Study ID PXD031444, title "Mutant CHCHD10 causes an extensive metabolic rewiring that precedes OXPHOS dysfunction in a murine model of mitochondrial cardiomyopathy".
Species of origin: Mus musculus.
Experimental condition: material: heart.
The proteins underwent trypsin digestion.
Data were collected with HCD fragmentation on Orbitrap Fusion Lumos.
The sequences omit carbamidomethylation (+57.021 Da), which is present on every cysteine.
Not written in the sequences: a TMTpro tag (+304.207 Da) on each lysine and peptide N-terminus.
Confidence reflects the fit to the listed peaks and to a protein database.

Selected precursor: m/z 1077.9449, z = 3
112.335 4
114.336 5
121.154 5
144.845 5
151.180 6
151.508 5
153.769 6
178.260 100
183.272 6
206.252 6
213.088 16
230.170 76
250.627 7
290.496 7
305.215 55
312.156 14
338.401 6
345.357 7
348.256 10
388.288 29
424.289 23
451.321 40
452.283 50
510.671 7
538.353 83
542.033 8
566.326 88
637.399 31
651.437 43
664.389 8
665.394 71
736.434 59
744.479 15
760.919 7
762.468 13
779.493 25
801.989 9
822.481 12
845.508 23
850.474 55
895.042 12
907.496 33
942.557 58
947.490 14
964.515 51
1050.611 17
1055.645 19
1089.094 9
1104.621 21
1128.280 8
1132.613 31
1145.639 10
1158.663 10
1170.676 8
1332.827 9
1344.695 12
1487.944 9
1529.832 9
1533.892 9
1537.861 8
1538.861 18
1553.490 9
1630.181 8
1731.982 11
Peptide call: FNVANGGPAPDVVSDKIYQISK (confidence 99%)
Monoisotopic mass: 3230.8121 Da | Share of listed intensity explained: 70% | Cleavages seen: 19 of 21 | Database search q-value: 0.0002 | From protein: Phosphoglucomutase-like protein 5 (Pgm5, Q8BZF8) | Precursor neutral mass: 3230.813 Da | Order not fixed by the main ion series: P8-A9, P10-D11
Fragment annotation: 213.088 = internal PD, 305.215 = intact tag, 312.156 = internal PDV, 424.289 = a1, 451.321 = y1, 452.283 = b1, 538.353 = y2, 566.326 = b2, 637.399 = a3, 651.437 = y3, 665.394 = b3, 736.434 = b4, 744.479 = y7++, 762.468 = y4-NH3, 779.493 = y4, 801.989 = y8++, 822.481 = a5, 845.508 = y9++, 850.474 = b5, 895.042 = y10++, 907.496 = b6, 942.557 = y5, 947.490 = b7-NH3, 964.515 = b7, 1050.611 = y13++, 1055.645 = y6, 1089.094 = b16++, 1104.621 = a9, 1132.613 = b9, 1145.639 = b17++, 1344.695 = b11, 1487.944 = y7